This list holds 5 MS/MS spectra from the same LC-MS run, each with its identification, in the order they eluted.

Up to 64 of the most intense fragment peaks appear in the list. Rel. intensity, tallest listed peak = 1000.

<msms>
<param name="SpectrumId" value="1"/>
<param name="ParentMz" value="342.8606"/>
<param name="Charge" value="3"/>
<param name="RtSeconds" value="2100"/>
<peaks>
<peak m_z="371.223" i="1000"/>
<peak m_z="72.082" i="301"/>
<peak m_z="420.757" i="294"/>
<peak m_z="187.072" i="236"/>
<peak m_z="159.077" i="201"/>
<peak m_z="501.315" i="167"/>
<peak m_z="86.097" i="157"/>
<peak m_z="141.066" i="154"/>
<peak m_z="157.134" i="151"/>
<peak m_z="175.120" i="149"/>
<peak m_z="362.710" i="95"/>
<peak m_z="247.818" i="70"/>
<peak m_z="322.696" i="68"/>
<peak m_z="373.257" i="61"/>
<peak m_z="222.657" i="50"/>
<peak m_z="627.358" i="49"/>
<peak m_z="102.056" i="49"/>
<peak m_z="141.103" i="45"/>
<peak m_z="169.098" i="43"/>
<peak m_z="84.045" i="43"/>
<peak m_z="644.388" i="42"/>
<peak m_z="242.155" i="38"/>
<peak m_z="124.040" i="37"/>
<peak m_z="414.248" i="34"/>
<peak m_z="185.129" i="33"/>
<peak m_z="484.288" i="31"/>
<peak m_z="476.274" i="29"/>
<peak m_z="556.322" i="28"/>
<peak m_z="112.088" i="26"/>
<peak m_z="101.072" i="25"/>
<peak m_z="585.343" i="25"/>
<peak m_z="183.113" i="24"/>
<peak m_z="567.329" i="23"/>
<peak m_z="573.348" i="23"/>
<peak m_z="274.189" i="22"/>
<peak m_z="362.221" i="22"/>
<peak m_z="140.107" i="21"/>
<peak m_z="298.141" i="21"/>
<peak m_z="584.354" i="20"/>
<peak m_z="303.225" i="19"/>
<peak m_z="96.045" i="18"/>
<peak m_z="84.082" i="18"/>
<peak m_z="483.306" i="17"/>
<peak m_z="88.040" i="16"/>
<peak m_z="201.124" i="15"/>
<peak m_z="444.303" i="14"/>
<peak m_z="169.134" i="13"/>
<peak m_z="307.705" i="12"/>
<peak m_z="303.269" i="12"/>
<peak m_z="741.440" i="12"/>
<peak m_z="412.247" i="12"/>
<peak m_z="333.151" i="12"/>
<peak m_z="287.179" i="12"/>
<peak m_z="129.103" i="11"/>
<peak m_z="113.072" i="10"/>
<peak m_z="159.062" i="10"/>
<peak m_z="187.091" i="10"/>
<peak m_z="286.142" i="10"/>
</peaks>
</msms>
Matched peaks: 175.120 (y1 +R) | 444.303 (y3 +LR) | 222.657 (y3++) | 573.348 (y4 +E) | 287.179 (y4++) | 644.388 (y5 +A) | 322.696 (y5++) | 741.440 (y6 +P) | 371.223 (y6++) | 247.818 (y6+++) | 420.757 (y7++ +V) | 187.072 (b2 +GE) | 286.142 (b3 +V) | 556.322 (y4-NH3) | 627.358 (y5-NH3) | 362.221 (y6-H2O++) | 362.710 (y6-NH3++) | 412.247 (y7-NH3++) | 476.274 (y8-H2O++) | 159.077 (a2) | 141.103 (int. PA-CO) | 169.098 (int. PA) | 298.141 (int. PAE) | 567.329 (int. PAELR) | 72.082 (imm V) | 84.045 (imm E-H2O) | 86.097 (imm L/I) | 102.056 (imm E) | 112.088 (imm R-NH3)
Putative IDs:
1. GEVPAELRR, firm
Monoisotopic mass: 1025.5618 Da; From protein: NSFL1 cofactor p47 (NSFL1C, Q9UNZ2); Residues: 216-224; Measured neutral mass: 1025.560 Da

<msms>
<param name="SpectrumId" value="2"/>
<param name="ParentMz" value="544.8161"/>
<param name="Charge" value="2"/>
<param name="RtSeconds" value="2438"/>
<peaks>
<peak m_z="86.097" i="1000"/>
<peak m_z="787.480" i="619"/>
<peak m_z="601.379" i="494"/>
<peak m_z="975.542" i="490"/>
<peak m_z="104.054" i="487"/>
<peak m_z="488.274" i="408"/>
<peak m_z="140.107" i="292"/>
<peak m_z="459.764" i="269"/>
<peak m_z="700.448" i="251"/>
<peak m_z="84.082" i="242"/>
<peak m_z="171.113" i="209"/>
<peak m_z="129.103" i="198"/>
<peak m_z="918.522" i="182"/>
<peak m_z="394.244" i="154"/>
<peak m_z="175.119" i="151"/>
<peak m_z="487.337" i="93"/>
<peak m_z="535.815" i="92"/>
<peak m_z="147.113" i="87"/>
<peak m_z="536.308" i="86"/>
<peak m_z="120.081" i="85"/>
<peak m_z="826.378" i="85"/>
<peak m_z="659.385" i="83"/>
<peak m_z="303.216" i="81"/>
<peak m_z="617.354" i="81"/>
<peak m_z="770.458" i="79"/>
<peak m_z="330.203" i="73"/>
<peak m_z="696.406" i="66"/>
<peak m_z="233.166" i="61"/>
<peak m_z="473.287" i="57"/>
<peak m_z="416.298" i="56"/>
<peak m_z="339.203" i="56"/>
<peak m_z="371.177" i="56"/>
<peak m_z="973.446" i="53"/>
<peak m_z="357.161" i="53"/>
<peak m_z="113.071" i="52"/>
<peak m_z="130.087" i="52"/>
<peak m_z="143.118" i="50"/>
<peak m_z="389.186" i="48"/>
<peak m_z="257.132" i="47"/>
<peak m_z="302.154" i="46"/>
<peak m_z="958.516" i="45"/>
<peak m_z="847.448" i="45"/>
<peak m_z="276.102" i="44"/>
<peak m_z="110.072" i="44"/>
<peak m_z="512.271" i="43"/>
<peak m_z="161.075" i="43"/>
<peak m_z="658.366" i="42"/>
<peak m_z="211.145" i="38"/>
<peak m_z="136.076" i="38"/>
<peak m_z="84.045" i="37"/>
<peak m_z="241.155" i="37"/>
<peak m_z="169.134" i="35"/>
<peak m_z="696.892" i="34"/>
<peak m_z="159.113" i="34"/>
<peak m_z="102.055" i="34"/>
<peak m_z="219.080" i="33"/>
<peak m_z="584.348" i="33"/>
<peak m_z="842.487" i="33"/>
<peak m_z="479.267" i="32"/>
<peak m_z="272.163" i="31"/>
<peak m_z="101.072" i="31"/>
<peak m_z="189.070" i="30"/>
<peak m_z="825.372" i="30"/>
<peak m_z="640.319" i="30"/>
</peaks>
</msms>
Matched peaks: 147.113 (y1 +K) | 303.216 (y2 +R) | 416.298 (y3 +I) | 487.337 (y4 +A) | 601.379 (y5 +N) | 700.448 (y6 +V) | 787.480 (y7 +S) | 394.244 (y7++) | 918.522 (y8 +M) | 459.764 (y8++) | 975.542 (y9 +G) | 488.274 (y9++) | 171.113 (b2 +IG) | 302.154 (b3 +M) | 389.186 (b4 +S) | 129.103 (y1-H2O) | 130.087 (y1-NH3) | 584.348 (y5-NH3) | 770.458 (y7-NH3) | 958.516 (y9-NH3) | 479.267 (y9-H2O++) | 371.177 (b4-H2O) | 143.118 (a2) | 535.815 (parent-H2O++) | 536.308 (parent-NH3++) | 161.075 (int. GM-CO) | 189.070 (int. GM) | 219.080 (int. MS) | 276.102 (int. GMS) | 84.082 (imm K-NH3) | 86.097 (imm L/I) | 104.054 (imm M)
Putative IDs:
1. IGMSVNAIRK, firm
Monoisotopic mass: 1087.6172 Da; From protein: Transcription elongation factor A protein 1 (TCEA1, P23193); Residues: 46-55; Measured neutral mass: 1087.618 Da

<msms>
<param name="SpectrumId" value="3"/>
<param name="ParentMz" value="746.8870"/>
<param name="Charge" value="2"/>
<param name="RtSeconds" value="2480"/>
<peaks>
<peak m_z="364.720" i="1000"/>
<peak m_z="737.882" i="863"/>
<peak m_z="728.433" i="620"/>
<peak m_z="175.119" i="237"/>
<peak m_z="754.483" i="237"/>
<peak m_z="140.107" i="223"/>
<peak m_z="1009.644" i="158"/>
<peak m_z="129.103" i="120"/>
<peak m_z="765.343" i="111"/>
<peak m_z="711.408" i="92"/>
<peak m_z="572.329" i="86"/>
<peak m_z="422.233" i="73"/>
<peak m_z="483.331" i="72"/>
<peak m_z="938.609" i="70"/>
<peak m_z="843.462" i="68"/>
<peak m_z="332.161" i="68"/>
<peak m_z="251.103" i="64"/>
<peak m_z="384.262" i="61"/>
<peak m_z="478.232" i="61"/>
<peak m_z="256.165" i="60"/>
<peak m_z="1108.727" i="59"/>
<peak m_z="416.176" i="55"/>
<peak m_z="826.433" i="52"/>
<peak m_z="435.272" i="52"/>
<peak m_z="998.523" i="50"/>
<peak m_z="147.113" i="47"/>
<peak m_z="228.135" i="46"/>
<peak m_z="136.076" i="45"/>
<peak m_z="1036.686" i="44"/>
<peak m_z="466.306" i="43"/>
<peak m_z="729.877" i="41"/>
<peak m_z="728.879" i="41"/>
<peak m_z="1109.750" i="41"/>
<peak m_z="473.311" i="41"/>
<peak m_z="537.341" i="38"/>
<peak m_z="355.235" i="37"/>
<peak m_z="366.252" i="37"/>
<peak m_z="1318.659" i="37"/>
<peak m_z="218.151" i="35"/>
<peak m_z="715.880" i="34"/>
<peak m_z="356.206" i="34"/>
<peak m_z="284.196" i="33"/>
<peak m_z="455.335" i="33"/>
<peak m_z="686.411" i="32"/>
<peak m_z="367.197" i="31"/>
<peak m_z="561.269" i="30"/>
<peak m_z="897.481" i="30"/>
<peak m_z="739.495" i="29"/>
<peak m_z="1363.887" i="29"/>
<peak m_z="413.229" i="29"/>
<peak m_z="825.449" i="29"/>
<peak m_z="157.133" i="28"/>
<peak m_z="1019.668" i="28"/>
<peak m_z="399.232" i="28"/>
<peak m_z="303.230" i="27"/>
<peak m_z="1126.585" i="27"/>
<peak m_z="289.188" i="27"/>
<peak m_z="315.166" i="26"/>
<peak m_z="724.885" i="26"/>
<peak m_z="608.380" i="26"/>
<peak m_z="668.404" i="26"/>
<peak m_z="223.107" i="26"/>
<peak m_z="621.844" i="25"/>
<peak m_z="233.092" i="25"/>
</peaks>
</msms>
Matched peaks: 175.119 (y1 +R) | 435.272 (y3 +FL) | 728.433 (y5 +HR) | 843.462 (y6 +D) | 422.233 (y6++) | 621.844 (y10++) | 251.103 (b2 +YS) | 478.232 (b4 +VQ) | 765.343 (b7 +TAD) | 1318.659 (b11) | 711.408 (y5-NH3) | 825.449 (y6-H2O) | 826.433 (y6-NH3) | 413.229 (y6-H2O++) | 998.523 (y8-NH3) | 1126.585 (y9-NH3) | 233.092 (b2-H2O) | 332.161 (b3-H2O) | 561.269 (b5-H2O) | 223.107 (a2) | 737.882 (parent-H2O++) | 228.135 (int. VQ) | 315.166 (int. SVQ) | 416.176 (int. QTAD) | 136.076 (imm Y)
Putative IDs:
1. YSVQTADHRFLR, firm
Monoisotopic mass: 1491.7583 Da; From protein: Fascin (FSCN1, Q16658); Residues: 186-197; Measured neutral mass: 1491.759 Da

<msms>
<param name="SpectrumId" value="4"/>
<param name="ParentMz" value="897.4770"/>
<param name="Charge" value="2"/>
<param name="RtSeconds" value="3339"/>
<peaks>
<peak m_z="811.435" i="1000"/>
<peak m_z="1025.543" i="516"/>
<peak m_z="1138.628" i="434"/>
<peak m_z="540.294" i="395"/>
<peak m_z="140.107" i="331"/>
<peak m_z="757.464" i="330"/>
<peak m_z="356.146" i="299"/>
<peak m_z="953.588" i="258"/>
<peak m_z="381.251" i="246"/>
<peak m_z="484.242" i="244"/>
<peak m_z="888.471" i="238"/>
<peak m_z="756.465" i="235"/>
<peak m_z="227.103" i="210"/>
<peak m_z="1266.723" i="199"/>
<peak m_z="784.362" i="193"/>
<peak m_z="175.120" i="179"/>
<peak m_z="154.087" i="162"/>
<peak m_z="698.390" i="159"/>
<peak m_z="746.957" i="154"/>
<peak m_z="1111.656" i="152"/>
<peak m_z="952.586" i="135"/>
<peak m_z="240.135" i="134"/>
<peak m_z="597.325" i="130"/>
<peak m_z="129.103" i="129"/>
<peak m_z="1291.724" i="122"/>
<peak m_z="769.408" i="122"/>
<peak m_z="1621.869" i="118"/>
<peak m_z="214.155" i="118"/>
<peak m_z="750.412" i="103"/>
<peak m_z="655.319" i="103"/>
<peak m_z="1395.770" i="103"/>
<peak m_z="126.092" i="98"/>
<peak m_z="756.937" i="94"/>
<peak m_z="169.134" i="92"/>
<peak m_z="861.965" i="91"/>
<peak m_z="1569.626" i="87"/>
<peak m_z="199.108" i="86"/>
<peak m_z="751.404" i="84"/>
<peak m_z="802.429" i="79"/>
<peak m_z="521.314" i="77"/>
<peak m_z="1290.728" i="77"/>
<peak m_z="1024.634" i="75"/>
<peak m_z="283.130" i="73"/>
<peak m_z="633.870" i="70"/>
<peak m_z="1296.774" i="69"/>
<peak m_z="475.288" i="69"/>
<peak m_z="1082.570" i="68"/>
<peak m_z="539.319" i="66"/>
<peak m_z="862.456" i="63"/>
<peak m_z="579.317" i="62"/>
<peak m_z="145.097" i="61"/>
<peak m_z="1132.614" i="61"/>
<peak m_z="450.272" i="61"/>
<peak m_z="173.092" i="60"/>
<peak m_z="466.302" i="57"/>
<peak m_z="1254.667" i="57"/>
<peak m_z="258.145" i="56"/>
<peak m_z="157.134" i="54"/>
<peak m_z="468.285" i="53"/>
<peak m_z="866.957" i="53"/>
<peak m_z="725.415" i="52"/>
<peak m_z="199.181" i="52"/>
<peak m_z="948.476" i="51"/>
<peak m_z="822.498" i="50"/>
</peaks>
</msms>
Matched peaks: 175.120 (y1 +R) | 540.294 (y4 +FFA) | 655.319 (y5 +D) | 784.362 (y6 +E) | 1025.543 (y8 +KL) | 1138.628 (y9 +L) | 1266.723 (y10 +K) | 633.870 (y10++) | 1395.770 (y11 +E) | 698.390 (y11++) | 1621.869 (y13 +PE) | 811.435 (y13++) | 861.965 (y14++ +T) | 173.092 (b2 +AT) | 769.408 (b7) | 1254.667 (b11) | 802.429 (y13-H2O++) | 751.404 (b7-H2O) | 145.097 (a2) | 888.471 (parent-H2O++) | 199.108 (int. TP) | 227.103 (int. PE) | 240.135 (int. EK-H2O) | 258.145 (int. EK) | 356.146 (int. PEE) | 484.242 (int. PEEK) | 597.325 (int. PEEKL)
Putative IDs:
1. ATPEEKLKLEDFFAR, firm
Monoisotopic mass: 1792.9359 Da; From protein: Glucose-6-phosphate 1-dehydrogenase (G6PD, P11413); Residues: 90-104; Measured neutral mass: 1792.939 Da

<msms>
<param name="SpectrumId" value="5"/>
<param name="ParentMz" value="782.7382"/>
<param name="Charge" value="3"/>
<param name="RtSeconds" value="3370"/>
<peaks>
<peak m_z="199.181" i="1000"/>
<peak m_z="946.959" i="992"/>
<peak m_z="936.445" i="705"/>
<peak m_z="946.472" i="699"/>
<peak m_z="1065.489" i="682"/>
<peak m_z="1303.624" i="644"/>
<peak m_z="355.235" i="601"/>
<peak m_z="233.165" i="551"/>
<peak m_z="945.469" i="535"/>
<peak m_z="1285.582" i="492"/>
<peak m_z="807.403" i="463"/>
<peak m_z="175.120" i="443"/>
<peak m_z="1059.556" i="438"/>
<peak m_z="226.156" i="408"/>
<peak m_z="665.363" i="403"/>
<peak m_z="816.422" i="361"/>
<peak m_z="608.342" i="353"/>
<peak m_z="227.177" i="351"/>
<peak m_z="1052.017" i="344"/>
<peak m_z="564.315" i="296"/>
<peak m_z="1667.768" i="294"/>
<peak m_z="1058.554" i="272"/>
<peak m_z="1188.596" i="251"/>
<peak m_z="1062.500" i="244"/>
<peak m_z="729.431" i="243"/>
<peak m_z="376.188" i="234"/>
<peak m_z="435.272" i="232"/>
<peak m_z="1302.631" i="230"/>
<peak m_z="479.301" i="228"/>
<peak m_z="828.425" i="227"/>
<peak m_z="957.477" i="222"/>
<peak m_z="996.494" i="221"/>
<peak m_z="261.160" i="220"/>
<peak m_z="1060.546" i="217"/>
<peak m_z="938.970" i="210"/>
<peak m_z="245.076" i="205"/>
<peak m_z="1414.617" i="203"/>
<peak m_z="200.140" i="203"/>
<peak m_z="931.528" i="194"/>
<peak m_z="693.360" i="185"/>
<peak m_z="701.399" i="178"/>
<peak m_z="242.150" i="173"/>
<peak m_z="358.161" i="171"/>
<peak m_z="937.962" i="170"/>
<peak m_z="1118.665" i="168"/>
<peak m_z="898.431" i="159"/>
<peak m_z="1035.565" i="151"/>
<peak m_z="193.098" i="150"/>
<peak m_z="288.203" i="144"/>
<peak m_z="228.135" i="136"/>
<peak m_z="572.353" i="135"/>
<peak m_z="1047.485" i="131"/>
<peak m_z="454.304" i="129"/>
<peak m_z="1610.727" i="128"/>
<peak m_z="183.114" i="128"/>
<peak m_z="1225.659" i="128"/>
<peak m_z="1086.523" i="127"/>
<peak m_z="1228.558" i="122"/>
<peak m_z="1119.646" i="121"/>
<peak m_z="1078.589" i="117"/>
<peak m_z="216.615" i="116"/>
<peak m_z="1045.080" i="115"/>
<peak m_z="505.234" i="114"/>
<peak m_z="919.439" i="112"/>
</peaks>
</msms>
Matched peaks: 175.120 (y1 +R) | 288.203 (y2 +L) | 435.272 (y3 +F) | 564.315 (y4 +E) | 693.360 (y5 +E) | 807.403 (y6 +N) | 936.445 (y7 +E) | 1065.489 (y8 +E) | 1228.558 (y9 +Y) | 1285.582 (y10 +G) | 1414.617 (y11 +E) | 1610.727 (y13 +PV) | 1667.768 (y14 +G) | 898.431 (y15++ +K) | 946.959 (y16++ +P) | 996.494 (y17++ +V) | 227.177 (b2 +LI) | 355.235 (b3 +Q) | 454.304 (b4 +V) | 1118.665 (b11) | 1047.485 (y8-H2O) | 1052.017 (y18-NH3++) | 199.181 (a2) | 200.140 (int. QV-CO) | 226.156 (int. PK) | 228.135 (int. QV) | 233.165 (int. FL-CO) | 242.150 (int. IQ) | 261.160 (int. FL) | 479.301 (int. PKGPV) | 608.342 (int. PKGPVE)
Putative IDs:
1. LIQVPKGPVEGYEENEEFLR, firm
Monoisotopic mass: 2345.1903 Da; From protein: Multifunctional methyltransferase subunit TRM112-like protein (TRMT112, Q9UI30); Residues: 63-82; Measured neutral mass: 2345.193 Da

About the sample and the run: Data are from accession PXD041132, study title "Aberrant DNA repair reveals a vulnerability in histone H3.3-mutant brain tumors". Taxonomy: Homo sapiens. The sample: strain: U2OS; material: cells (histone gel bands from total extract). Proteolysis was carried out with trypsin. Fragmentation by HCD; spectra measured on Q Exactive HF.